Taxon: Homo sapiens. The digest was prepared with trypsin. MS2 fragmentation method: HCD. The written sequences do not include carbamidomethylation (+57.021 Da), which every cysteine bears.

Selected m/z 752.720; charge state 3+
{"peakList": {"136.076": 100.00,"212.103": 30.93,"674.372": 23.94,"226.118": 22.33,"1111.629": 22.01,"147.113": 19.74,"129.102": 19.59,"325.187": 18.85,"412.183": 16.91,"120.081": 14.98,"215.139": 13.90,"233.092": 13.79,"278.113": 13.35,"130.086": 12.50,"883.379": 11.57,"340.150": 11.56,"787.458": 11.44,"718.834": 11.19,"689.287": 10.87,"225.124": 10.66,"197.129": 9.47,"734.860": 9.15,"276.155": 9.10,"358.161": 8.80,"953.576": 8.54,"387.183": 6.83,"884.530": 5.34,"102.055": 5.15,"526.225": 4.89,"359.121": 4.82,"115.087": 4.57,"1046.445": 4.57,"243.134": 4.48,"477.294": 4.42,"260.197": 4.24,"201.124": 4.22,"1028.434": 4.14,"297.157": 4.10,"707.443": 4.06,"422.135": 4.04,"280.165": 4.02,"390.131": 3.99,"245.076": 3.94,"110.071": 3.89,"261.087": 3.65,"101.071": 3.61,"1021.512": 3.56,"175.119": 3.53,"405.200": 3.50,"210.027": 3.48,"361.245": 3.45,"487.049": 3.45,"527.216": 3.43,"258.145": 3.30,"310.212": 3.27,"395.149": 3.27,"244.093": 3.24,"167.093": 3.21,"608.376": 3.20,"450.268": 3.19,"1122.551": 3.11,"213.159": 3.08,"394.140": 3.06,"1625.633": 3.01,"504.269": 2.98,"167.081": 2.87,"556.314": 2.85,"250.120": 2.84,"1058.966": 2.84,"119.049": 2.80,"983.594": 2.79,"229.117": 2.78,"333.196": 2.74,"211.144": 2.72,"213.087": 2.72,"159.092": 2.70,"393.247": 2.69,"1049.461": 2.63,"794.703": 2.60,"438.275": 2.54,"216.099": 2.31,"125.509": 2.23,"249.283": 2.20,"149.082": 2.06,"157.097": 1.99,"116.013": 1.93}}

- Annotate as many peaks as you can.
  147.113,y1
276.155,y2
405.200,y3
504.269,y4
674.372,y6
787.458,y7
1111.629,y10
243.134,b2
358.161,b3
883.379,b8
1046.445,b9
129.102,y1-H2O
130.086,y1-NH3
258.145,y2-H2O
387.183,y3-H2O
225.124,b2-H2O
340.150,b3-H2O
1028.434,b9-H2O
102.055,a1
215.139,a2
197.129,internal-VP
201.124,internal-LD-CO
212.103,internal-PN
213.087,internal-DP
213.159,internal-LV
226.118,internal-PQ
229.117,internal-LD
250.120,internal-NY-CO
278.113,internal-NY
297.157,internal-PQA
325.187,internal-PNL
412.183,internal-DPQA
438.275,internal-PNLL
526.225,internal-PQADN
608.376,internal-PNLLGL
689.287,internal-PQADNY
101.071,Q immonium
136.076,Y immonium

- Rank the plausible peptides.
  #1 ELDPQADNYVPNLLGLVEEK (prob. 0.99)

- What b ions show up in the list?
  b2, b3, b8 and b9.

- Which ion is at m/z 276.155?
  The ion observed at m/z 276.155 is y2. It represents the last 2 residues (EK), charge 1+.

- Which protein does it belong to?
  Outer dynein arm-docking complex subunit 3 (ODAD3, A5D8V7), residues 487 to 506.